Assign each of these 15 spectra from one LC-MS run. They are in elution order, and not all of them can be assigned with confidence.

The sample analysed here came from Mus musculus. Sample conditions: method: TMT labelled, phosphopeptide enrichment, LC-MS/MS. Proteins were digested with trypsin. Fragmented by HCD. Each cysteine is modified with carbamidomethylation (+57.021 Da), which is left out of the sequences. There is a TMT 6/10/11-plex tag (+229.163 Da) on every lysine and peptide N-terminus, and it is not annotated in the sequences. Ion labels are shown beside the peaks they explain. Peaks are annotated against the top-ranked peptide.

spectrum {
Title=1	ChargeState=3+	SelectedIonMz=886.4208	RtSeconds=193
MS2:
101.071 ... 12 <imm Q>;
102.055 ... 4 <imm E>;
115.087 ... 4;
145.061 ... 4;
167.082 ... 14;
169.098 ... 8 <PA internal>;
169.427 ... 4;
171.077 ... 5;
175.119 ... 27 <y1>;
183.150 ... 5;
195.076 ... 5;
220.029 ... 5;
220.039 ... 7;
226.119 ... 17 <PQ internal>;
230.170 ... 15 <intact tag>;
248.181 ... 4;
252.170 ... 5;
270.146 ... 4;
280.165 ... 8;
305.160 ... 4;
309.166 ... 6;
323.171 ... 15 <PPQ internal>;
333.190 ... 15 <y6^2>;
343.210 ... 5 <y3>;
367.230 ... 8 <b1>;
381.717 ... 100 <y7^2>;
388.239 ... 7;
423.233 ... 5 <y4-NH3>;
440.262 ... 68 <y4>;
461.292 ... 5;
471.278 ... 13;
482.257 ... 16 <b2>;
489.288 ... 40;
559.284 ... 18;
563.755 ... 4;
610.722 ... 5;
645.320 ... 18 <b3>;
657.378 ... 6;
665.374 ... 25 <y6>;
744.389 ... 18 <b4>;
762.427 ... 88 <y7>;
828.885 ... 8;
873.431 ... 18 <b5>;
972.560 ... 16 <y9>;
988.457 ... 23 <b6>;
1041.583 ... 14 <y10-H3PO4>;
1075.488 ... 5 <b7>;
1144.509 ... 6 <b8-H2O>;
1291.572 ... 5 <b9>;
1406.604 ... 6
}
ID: HDYVEDSSEGGLS[Phospho]PLPPQPPAR - firm, 99%
Elemental formula: C110[13C]4H175N29[15N]O41P; Share of listed intensity explained: 74%; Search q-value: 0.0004

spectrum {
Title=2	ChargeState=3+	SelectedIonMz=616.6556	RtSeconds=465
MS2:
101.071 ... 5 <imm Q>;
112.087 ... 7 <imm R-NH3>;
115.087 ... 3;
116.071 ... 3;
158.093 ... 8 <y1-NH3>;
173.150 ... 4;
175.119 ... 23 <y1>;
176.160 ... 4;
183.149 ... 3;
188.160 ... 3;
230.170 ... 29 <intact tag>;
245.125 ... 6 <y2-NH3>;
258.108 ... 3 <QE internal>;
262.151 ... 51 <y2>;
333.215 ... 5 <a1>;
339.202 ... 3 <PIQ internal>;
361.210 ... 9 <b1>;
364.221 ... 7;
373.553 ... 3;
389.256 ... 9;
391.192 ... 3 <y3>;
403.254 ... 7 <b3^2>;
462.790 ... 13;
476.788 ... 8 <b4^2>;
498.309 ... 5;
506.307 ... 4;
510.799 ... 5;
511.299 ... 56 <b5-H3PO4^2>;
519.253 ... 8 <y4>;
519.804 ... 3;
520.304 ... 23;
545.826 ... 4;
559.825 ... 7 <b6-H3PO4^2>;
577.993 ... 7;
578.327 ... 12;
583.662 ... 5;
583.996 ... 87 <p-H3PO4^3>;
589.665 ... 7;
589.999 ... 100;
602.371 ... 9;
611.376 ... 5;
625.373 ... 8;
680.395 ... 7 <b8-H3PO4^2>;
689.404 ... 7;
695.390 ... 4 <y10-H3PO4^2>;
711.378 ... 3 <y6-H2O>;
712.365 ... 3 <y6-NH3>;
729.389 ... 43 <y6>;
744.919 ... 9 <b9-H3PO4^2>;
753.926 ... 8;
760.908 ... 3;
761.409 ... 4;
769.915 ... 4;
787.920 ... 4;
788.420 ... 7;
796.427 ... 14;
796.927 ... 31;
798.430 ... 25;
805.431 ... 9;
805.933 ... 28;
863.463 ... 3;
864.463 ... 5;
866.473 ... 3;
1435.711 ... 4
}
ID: MSKFS[Phospho]PIQESR - firm, 99%
Elemental formula: C72[13C]8H133N18[15N]2O25PS; Share of listed intensity explained: 49%

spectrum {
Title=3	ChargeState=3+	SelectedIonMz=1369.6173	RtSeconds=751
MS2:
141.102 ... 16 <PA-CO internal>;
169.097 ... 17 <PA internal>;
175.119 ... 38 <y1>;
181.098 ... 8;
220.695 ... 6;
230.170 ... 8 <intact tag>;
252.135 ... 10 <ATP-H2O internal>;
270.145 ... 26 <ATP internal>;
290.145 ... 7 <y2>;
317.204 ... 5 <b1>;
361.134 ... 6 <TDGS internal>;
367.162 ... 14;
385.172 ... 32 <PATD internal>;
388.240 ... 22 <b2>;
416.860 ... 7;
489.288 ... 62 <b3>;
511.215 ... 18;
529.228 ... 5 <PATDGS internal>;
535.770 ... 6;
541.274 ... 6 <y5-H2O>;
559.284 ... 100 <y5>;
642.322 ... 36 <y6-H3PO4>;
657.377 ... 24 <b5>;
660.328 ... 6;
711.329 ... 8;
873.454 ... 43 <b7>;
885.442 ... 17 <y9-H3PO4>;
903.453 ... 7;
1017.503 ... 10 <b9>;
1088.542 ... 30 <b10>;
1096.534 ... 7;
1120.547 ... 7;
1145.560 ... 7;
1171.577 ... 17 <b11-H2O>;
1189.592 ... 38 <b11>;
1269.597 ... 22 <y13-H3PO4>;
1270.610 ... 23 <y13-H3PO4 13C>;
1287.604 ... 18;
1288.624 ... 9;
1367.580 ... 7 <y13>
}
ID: SATPATDGSATPATDGSVT[Phospho]PATDGSITPATDGSVT[Phospho]PATDR - speculative, 20%; or SATPATDGSATPATDGSVTPATDGSIT[Phospho]PATDGSVT[Phospho]PATDR - speculative, 15%; or SATPATDGSATPATDGS[Phospho]VTPATDGSITPATDGSVT[Phospho]PATDR - speculative, 5%; or SATPATDGSATPAT[Phospho]DGSVTPATDGSITPATDGSVT[Phospho]PATDR - speculative, 5%

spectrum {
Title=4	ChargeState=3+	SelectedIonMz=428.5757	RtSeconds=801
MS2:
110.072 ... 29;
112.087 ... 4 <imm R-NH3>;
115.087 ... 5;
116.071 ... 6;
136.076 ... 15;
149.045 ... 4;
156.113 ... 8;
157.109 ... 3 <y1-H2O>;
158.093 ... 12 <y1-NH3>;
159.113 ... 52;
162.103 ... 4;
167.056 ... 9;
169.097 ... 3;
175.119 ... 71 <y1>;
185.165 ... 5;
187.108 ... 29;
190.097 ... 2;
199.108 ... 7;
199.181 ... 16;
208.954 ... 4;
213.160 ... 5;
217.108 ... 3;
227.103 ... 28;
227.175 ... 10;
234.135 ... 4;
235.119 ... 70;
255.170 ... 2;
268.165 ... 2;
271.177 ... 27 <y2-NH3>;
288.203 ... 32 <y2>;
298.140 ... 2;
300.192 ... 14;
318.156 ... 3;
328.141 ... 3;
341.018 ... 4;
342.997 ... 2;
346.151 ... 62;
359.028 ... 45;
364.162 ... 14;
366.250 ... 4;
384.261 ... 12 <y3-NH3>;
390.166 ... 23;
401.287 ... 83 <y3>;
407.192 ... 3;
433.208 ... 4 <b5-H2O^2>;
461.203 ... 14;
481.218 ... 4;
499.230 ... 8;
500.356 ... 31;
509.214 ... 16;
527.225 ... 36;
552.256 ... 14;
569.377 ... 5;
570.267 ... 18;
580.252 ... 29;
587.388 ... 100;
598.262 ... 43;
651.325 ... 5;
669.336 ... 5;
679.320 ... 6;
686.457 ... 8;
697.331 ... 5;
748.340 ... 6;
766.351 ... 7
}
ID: TT[Phospho]SQRLLR - speculative, 35%; or T[Phospho]TSQRLLR - speculative, 35%; or TTS[Phospho]QRLLR - speculative, 20%

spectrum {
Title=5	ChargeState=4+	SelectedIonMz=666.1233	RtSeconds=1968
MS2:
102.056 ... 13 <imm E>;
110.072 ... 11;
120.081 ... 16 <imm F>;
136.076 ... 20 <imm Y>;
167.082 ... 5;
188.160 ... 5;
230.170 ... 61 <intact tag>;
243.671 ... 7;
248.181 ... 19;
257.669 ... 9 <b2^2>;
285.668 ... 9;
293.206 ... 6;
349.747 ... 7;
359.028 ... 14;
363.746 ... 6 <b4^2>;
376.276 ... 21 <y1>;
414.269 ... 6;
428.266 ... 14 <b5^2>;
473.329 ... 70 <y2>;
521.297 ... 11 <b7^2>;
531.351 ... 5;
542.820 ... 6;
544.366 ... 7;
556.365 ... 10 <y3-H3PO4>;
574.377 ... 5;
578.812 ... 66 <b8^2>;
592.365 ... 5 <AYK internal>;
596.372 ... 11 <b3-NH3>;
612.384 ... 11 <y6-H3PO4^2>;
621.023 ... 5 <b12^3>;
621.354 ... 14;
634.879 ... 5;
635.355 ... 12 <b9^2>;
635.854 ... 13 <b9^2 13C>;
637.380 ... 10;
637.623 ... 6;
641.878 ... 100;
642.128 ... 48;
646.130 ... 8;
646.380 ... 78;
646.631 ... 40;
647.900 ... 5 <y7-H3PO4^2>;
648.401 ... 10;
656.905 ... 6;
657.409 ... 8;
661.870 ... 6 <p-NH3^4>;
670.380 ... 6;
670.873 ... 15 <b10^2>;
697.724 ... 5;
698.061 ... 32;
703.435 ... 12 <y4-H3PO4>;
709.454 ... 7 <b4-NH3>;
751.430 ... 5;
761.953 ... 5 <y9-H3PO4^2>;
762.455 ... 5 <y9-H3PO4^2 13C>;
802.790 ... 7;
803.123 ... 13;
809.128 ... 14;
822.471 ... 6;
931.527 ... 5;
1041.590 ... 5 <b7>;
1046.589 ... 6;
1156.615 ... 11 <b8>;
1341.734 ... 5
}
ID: RQVLEGEDIAYKFT[Phospho]PK - firm, 98%
Elemental formula: C110[13C]12H197N25[15N]3O35P; Share of listed intensity explained: 45%

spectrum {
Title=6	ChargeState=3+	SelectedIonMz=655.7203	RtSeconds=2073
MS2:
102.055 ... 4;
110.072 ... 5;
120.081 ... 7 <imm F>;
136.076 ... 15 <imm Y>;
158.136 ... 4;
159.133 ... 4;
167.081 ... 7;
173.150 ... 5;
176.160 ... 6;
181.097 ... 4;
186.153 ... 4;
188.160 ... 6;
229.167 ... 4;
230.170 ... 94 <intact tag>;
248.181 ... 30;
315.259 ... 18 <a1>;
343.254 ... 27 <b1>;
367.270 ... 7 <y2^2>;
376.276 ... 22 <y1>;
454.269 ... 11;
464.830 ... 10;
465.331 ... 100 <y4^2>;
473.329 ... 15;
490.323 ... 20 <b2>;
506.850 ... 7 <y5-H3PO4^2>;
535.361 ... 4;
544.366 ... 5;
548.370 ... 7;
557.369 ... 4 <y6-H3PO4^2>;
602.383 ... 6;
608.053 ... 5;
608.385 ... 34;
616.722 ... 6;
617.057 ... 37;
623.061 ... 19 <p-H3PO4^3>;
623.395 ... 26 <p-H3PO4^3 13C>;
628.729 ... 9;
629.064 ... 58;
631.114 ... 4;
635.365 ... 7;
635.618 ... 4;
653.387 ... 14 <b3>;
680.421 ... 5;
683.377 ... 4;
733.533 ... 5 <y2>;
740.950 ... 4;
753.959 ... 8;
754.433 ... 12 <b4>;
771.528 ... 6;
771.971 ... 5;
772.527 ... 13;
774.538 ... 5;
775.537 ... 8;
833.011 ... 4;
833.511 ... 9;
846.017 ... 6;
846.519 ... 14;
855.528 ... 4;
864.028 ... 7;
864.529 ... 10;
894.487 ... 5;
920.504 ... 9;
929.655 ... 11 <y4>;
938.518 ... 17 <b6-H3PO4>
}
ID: IFYTTT[Phospho]PVKK - good, 95%
Elemental formula: C82[13C]12H153N15[15N]3O24P; Share of listed intensity explained: 50%

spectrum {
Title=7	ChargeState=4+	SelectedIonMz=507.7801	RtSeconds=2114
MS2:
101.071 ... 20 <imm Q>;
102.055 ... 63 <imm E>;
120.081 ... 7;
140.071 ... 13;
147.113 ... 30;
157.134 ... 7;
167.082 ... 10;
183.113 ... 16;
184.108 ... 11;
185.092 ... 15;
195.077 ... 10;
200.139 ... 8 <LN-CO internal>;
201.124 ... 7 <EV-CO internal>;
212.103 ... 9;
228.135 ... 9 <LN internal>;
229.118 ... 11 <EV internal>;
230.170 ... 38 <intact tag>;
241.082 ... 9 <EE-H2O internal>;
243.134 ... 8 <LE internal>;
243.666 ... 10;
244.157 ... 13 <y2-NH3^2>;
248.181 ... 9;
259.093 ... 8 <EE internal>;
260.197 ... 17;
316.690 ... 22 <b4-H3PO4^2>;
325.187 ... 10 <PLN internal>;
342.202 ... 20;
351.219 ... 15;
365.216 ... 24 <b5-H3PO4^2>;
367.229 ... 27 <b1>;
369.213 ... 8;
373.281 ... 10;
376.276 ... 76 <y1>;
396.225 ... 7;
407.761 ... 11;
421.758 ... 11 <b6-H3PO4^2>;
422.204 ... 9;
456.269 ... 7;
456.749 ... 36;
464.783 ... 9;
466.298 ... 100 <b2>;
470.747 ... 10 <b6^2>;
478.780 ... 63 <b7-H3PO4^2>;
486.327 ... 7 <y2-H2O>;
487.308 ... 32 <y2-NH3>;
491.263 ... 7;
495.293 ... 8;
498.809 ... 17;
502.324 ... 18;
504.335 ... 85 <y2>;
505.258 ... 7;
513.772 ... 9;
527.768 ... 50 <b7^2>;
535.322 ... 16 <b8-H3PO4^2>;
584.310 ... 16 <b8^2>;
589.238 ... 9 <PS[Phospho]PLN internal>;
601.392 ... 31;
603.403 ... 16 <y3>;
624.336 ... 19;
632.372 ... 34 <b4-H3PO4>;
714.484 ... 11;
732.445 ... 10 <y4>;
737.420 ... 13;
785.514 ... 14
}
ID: HVPS[Phospho]PLNLEEVQK - firm, 99%
Elemental formula: C82[13C]8H149N20[15N]2O28P; Share of listed intensity explained: 64%; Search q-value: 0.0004

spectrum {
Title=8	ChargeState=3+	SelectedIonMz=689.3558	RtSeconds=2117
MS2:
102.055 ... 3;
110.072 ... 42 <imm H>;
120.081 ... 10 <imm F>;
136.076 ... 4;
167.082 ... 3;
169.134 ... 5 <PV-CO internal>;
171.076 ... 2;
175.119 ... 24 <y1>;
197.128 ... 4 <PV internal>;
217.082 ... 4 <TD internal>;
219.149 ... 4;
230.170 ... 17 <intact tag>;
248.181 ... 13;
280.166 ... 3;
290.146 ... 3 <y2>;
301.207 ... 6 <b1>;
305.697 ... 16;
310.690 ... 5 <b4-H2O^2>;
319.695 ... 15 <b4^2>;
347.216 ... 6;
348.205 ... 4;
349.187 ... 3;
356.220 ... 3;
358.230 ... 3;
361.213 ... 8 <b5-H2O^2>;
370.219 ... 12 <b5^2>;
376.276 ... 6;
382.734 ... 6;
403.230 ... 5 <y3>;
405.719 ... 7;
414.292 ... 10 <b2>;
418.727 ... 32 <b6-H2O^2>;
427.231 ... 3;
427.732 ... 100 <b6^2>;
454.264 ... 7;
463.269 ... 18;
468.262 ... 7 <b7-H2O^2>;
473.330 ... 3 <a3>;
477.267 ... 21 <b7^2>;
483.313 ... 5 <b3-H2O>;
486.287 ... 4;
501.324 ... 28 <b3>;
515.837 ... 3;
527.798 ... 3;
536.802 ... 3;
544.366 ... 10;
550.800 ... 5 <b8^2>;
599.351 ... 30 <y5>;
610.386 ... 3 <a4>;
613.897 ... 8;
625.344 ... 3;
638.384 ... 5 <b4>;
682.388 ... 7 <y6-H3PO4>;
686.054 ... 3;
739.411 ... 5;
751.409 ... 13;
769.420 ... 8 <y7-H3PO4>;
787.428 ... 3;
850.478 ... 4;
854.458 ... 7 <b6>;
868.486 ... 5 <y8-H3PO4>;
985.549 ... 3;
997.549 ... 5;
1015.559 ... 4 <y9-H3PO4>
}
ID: AISHTDVFVST[Phospho]PVLDR - good, 95%
Elemental formula: C86[13C]4H146N22[15N]O30P; Share of listed intensity explained: 70%

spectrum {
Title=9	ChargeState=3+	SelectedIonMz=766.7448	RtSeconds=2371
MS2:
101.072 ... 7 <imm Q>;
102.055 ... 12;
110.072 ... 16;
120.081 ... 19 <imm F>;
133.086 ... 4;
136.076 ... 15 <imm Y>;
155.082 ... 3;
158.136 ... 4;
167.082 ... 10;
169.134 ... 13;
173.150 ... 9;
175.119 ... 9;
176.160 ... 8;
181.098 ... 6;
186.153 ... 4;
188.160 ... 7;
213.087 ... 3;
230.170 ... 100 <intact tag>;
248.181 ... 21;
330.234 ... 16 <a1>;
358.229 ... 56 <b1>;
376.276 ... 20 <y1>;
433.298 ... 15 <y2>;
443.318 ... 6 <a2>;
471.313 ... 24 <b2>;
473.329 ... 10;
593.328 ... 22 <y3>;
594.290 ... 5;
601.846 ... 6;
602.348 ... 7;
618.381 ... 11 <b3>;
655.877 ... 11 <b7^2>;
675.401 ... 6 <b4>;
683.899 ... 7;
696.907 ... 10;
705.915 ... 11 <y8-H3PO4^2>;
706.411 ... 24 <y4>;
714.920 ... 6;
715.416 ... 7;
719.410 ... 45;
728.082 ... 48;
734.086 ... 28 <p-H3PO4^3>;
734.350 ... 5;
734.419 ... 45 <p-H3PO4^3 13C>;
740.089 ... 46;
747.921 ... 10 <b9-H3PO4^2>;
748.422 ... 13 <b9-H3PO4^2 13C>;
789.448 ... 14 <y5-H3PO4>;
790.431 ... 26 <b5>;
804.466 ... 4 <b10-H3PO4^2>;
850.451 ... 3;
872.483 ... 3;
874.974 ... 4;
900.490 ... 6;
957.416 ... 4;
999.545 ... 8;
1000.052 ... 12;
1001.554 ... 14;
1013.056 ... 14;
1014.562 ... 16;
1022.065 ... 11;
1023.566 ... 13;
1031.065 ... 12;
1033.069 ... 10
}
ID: QIFGDYKTT[Phospho]ICGK - good, 90%; or QIFGDYKT[Phospho]TICGK - speculative, 5%
Elemental formula: C92[13C]12H168N20[15N]3O30PS; Share of listed intensity explained: 52%; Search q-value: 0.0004

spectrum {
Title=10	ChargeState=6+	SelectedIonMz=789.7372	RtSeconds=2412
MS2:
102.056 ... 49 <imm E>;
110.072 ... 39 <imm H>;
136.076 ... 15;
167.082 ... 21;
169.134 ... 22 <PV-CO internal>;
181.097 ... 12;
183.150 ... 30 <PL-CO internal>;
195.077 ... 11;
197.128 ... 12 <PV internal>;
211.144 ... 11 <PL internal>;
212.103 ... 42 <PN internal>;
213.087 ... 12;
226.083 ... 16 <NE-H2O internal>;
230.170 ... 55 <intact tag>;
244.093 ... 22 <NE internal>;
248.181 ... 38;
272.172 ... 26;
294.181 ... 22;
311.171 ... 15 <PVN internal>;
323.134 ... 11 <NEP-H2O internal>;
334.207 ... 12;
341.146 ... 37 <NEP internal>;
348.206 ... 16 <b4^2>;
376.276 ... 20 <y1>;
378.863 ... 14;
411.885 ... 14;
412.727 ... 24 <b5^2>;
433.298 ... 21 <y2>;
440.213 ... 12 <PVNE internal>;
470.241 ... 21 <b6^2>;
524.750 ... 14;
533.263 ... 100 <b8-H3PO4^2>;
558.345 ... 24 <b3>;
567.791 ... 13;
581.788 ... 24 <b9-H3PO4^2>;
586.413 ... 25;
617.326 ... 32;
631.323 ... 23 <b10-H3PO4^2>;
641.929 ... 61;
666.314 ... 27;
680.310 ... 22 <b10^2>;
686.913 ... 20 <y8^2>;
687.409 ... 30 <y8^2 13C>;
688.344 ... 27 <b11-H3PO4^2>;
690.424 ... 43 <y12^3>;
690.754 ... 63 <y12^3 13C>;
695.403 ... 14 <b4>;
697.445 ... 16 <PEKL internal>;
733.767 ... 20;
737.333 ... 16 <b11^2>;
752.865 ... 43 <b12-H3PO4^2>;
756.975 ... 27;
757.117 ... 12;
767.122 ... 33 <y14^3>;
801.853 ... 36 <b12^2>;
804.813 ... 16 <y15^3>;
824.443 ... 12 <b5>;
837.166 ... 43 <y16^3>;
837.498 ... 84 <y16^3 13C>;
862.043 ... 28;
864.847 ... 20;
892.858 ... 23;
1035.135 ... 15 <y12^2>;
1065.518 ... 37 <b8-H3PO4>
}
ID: ITNHEDGS[Phospho]PVNEPNETT[Phospho]PLTEPEKLPLKEENGK - fair, 65%; or ITNHEDGS[Phospho]PVNEPNET[Phospho]TPLTEPEKLPLKEENGK - speculative, 20%; or ITNHEDGS[Phospho]PVNEPNETTPLT[Phospho]EPEKLPLKEENGK - speculative, 15%

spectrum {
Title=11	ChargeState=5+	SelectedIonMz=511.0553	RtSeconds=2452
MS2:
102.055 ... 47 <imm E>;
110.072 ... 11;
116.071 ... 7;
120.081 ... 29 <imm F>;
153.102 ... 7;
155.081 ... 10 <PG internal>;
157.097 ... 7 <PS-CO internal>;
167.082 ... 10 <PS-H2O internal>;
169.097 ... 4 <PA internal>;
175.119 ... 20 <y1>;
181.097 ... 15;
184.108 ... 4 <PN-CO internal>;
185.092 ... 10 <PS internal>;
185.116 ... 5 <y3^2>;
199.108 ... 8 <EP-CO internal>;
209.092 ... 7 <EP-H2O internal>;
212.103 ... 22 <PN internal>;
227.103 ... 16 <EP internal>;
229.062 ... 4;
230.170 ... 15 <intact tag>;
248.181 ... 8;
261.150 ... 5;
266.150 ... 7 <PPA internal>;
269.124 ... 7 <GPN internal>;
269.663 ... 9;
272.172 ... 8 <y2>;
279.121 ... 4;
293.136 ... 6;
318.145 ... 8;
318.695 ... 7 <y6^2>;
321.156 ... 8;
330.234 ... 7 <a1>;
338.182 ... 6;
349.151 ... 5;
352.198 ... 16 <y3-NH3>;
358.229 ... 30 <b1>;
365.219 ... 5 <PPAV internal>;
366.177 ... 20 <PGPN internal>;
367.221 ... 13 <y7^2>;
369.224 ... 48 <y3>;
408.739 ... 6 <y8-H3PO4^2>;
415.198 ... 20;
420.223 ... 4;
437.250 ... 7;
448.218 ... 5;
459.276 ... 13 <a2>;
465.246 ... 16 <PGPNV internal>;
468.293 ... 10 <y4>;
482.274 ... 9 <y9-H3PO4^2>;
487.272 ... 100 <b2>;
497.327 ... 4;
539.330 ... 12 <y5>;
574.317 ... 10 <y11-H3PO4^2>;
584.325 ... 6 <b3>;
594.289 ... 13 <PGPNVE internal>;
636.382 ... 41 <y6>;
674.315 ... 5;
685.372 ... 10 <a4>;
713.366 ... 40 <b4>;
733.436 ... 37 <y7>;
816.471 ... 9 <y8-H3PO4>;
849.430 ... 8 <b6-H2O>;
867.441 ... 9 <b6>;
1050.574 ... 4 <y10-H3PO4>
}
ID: QEPEPGPNVEPSFT[Phospho]PPAVPPR - firm, 99%
Elemental formula: C109[13C]4H173N27[15N]O37P; Share of listed intensity explained: 83%; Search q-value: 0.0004

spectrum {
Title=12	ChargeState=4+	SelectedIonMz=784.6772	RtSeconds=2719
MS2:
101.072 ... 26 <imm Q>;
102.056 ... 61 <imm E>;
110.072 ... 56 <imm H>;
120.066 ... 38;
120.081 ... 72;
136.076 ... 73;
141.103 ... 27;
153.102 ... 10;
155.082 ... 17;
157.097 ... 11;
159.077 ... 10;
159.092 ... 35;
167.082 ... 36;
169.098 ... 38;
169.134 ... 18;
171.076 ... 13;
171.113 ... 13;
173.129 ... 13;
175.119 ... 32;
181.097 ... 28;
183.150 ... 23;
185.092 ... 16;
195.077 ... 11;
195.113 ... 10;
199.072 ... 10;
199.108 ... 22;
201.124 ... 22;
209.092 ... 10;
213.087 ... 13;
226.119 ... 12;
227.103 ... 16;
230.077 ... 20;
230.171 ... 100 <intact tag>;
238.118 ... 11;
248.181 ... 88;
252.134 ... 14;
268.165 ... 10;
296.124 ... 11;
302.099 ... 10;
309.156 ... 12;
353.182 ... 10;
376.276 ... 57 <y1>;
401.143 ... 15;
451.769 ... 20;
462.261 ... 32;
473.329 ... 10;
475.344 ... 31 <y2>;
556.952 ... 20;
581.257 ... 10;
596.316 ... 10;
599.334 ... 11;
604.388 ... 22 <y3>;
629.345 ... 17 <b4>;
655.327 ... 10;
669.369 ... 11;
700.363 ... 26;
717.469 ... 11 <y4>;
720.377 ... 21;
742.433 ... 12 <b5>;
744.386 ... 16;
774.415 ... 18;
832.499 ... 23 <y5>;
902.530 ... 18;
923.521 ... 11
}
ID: EQAALQEGHKLCLS[Phospho]TVDLEVK - tentative, 55%; or EQAALQEGHKLCLST[Phospho]VDLEVK - speculative, 35%

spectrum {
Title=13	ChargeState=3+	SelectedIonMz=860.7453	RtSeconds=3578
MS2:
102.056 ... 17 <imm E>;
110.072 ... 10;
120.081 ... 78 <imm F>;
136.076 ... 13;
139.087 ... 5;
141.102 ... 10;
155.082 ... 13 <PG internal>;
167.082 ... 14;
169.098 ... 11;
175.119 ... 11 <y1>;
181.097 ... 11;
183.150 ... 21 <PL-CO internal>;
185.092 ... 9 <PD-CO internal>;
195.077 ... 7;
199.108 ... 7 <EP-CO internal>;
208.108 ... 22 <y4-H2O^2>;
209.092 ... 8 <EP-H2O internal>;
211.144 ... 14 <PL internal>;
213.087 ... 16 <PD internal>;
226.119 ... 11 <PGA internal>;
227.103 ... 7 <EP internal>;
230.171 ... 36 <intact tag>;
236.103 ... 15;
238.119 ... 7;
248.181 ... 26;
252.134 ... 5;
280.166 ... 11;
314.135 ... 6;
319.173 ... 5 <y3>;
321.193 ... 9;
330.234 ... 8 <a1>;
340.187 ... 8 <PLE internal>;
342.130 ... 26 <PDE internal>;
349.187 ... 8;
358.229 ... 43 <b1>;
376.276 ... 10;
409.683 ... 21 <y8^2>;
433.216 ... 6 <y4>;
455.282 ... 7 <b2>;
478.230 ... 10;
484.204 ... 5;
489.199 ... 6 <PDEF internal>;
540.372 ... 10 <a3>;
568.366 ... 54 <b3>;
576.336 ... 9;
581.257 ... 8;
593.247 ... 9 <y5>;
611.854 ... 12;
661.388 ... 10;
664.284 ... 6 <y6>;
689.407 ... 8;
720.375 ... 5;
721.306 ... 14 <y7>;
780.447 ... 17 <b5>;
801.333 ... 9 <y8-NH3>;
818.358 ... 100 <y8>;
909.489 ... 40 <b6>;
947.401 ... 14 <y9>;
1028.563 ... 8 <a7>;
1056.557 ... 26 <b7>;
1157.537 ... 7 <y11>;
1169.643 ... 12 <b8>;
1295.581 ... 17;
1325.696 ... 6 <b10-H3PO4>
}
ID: QPLPDEFLSS[Phospho]PLEPGACNGSR - fair, 80%; or QPLPDEFLS[Phospho]SPLEPGACNGSR - speculative, 20%

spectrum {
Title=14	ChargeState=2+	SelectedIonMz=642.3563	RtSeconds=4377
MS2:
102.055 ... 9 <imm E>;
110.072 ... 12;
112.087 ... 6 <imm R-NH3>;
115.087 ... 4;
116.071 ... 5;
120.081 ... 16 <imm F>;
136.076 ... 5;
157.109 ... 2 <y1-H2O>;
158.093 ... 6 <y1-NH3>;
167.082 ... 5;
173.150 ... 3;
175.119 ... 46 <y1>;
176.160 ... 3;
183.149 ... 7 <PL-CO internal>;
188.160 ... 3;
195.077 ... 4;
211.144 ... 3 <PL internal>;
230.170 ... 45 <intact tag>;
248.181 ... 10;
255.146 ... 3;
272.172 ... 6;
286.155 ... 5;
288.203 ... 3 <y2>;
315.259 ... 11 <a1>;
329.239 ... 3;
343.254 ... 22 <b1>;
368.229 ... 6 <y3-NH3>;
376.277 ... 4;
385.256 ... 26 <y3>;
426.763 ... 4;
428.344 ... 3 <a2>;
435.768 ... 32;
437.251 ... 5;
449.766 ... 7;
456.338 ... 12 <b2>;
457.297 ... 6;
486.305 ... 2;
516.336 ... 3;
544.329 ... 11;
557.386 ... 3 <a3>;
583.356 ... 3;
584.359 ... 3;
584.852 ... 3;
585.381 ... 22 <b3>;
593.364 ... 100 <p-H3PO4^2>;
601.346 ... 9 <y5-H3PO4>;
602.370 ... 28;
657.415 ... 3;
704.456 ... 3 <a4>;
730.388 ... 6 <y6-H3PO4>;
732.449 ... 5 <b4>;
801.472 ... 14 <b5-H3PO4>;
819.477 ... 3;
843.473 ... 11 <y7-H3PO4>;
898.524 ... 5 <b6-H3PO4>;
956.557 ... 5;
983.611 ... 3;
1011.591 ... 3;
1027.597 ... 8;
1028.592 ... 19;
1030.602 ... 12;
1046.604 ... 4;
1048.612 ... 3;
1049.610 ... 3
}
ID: LIEFS[Phospho]PLR - firm, 99%
Elemental formula: C54[13C]4H96N12[15N]O17P; Share of listed intensity explained: 62%; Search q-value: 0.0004

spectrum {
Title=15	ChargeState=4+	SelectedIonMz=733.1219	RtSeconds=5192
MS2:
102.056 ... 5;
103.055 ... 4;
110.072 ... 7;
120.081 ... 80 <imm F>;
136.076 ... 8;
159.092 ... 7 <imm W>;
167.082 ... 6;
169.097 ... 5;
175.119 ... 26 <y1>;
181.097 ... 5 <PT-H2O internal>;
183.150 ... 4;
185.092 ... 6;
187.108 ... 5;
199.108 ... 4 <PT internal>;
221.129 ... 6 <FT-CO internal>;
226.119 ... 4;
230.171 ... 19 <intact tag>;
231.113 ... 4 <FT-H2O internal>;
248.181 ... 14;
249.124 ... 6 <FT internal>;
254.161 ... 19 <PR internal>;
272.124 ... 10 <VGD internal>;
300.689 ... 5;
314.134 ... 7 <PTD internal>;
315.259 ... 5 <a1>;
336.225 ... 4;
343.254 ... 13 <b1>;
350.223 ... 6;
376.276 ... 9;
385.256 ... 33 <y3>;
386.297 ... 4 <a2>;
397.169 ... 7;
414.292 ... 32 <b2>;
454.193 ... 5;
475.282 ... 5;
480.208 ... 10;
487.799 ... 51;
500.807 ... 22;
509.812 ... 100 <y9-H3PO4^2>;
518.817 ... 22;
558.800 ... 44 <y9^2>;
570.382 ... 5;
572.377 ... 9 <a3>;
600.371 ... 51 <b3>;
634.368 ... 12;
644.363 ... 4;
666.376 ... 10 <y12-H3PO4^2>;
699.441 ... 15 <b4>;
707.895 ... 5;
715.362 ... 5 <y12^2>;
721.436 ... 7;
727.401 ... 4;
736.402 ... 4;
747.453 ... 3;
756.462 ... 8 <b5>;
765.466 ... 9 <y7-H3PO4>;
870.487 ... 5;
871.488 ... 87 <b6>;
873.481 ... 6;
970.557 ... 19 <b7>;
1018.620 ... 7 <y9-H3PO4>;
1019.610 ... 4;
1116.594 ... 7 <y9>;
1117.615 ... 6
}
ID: LAWVGDVFTTT[Phospho]PTDPRPLTS[Phospho]PLR - tentative, 60%; or LAWVGDVFT[Phospho]TTPTDPRPLTS[Phospho]PLR - speculative, 10%; or LAWVGDVFTT[Phospho]TPTDPRPLTS[Phospho]PLR - speculative, 10%; or LAWVGDVFTTT[Phospho]PTDPRPLT[Phospho]SPLR - speculative, 10%